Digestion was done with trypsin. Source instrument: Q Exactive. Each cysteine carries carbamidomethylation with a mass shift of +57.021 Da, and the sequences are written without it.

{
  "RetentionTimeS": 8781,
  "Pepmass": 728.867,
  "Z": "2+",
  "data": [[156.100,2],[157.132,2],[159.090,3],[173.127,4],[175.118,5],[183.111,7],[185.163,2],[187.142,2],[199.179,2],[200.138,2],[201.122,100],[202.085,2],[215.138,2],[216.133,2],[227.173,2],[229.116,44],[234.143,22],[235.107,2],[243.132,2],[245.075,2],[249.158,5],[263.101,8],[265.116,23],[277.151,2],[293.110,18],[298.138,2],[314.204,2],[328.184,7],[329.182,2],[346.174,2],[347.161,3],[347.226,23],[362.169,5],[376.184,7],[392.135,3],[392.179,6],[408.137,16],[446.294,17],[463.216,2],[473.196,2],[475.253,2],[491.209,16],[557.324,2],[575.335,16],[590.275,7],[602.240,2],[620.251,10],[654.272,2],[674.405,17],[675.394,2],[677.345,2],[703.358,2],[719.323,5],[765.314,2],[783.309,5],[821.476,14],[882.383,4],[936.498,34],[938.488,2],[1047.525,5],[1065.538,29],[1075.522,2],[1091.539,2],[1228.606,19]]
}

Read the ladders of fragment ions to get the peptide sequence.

Charge 2+ and m/z 728.867 put the neutral mass of the precursor at 1455.719 Da.

y-ion series, C-terminus onward, starting at 19.018 (water plus a proton):
y2 234.143: +215.125 = a mass that would fit K + S
y3 347.226: +113.083 = L/I
y4 446.294: +99.068 = V
y5 575.335: +129.041 = E
y6 674.405: +99.070 = V
y7 821.476: +147.071 = F
y8 936.498: +115.022 = D
y9 1065.538: +129.040 = E
y10 1228.606: +163.068 = Y
Subtracting the last y ion from MH+: 228.12 = a mass that would fit D + L/I, or E + V

b series | from N-terminus | start H+ (1.007):
b2 229.116: +228.109 = a mass that would fit D + L/I, or E + V, or M + P
b3 392.179: +163.063 = Y
b 783.309: +391.130 = an unassigned stretch
b 882.383: +99.074 = V

Reading, N- to C-terminus: [228.109 Da]YEDFVEVL[215.125 Da] (unresolved stretches are given as masses). L = Leu or Ile.

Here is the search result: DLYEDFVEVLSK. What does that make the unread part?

228.109 Da is DL, whose residues add up to 228.111.
215.125 Da is SK, whose residues add up to 215.127.
The peptide's calculated mass is 1455.713 Da.

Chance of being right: 0.99
Ions assigned: 201.122 a2+, 216.133 y2-H2O+, 229.116 b2+, 234.143 y2+, 235.107 DF-CO internal, 245.075 ED internal, 249.158 LY-CO internal, 263.101 DF internal, 265.116 YE-CO internal, 277.151 LY internal, 293.110 YE internal, 328.184 VEV internal, 347.226 y3+, 362.169 DFV internal, 376.184 FVE internal, 392.179 b3+, 408.137 YED internal, 446.294 y4+, 475.253 FVEV internal, 491.209 EDFV internal, 557.324 y5-H2O+, 575.335 y5+, 674.405 y6+, 783.309 b6+, 821.476 y7+, 882.383 b7+, 936.498 y8+, 1047.525 y9-H2O+, 1065.538 y9+, 1228.606 y10+